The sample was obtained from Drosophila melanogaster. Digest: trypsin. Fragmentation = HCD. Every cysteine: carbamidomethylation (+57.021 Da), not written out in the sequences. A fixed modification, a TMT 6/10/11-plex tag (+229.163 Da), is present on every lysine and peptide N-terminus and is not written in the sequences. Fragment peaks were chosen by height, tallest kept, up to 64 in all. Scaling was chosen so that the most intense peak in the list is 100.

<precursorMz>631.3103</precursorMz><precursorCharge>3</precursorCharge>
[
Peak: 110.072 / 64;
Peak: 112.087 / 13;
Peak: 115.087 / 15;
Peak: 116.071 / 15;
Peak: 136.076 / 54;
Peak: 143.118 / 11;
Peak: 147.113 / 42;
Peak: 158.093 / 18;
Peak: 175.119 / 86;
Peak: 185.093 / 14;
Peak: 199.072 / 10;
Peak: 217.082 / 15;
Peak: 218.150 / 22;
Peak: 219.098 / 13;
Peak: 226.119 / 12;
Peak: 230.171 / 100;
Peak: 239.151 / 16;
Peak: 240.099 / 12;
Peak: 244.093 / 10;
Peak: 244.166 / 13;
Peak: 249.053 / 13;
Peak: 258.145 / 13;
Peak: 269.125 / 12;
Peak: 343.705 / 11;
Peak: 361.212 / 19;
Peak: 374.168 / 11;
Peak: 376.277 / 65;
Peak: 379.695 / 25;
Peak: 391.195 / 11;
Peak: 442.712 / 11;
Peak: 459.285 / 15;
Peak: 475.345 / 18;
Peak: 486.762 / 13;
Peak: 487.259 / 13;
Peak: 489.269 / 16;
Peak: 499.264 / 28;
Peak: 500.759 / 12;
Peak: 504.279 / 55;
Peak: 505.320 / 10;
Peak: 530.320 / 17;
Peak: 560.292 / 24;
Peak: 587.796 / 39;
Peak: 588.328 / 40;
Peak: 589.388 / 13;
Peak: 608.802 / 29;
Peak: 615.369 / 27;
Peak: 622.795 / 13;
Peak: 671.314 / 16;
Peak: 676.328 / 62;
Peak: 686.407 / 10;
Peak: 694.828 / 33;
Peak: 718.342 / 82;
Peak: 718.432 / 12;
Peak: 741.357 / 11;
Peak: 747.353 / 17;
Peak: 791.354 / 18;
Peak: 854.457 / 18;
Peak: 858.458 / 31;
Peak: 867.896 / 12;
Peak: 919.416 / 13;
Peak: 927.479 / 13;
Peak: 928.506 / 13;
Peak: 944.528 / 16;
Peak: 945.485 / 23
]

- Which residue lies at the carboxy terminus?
  The residue is arginine (R).

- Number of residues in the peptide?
  It contains 14 residues.

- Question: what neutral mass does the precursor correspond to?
  1890.909 Da, found by subtracting 1.00728 from the m/z and multiplying the difference by 3.

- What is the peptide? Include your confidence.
  MQNDVRQN(+0.98)GDISER (near certain, 99%)

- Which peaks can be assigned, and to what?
  imm. R-NH3	112.09
y1-NH3	158.09
y1	175.12
tag ion	230.17
b1	361.21
y3-NH3	374.17
y3	391.20
b6^2	487.26
b2	489.27
int. DVRQ	499.26
y4	504.28
y10^2	587.80
b8^2	608.80
y6	676.33
b10^2	694.83
b4	718.34
y7	791.35
y8	919.42

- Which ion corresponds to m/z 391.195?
  At m/z 391.195: y3, corresponding to the last 3 residues (SER), charge 1+.

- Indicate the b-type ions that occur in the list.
  b1, b2, b4, b6, b8 and b10.

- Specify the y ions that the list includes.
  y1, y3, y4, y6, y7, y8 and y10.

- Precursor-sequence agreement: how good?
  From the calculated m/z, 631.3092, an error of +1.8 ppm follows.